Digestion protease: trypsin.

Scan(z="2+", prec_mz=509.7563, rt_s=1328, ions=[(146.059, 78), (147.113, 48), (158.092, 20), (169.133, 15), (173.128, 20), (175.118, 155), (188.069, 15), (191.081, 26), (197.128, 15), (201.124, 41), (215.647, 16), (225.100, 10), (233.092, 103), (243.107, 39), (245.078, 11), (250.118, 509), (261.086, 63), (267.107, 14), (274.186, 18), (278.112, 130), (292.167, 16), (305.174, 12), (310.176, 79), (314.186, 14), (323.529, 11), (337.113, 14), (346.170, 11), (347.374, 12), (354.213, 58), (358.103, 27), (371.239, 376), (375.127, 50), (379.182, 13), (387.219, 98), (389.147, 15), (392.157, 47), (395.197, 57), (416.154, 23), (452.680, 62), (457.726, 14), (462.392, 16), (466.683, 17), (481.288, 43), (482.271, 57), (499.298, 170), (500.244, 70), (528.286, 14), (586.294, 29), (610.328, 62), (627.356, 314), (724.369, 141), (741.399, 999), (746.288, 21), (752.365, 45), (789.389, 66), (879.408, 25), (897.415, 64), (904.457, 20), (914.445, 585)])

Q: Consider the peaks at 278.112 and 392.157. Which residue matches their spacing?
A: That is a gap of 114.045, so it matches asparagine (N) (residue mass 114.043).

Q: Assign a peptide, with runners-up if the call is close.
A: NYNQQPVR (confident)

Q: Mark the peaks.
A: 158.092 (y1-NH3), 169.133 (int. PV-CO), 175.118 (y1), 197.128 (int. PV), 243.107 (int. NQ), 250.118 (a2), 261.086 (b2-NH3), 274.186 (y2), 278.112 (b2), 314.186 (y5++), 354.213 (y3-NH3), 371.239 (y3), 375.127 (b3-NH3), 392.157 (b3), 481.288 (y4-H2O), 482.271 (y4-NH3), 499.298 (y4), 610.328 (y5-NH3), 627.356 (y5), 724.369 (y6-NH3), 741.399 (y6), 904.457 (y7)

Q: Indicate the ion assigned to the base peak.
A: Assignment for m/z 741.399: y6, i.e. the last 6 residues (NQQPVR), charge 1+.